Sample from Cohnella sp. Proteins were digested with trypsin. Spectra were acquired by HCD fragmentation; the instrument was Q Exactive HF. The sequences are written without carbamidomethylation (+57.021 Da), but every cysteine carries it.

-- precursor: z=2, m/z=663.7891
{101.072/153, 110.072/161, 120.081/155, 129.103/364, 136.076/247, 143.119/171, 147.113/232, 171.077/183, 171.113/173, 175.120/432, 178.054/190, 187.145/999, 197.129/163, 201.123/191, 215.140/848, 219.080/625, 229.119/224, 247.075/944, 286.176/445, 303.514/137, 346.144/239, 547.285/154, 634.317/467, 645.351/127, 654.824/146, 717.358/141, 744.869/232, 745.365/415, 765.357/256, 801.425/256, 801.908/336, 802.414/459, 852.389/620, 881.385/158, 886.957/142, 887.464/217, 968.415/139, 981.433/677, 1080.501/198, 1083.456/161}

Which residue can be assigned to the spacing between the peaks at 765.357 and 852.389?
The distance between the peaks is 87.032, which fits the residue mass of serine (S), 87.032.

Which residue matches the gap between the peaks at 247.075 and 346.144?
That is a gap of 99.069, so it matches valine (V) (residue mass 99.068).

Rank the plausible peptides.
* DMVESMSATAER - 99%

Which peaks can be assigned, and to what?
y1 175.120, a2 219.080, b2 247.075, b3 346.144, y5 547.285, y6 634.317, y7 765.357, y8 852.389, y9 981.433, y10 1080.501

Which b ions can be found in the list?
b2 and b3.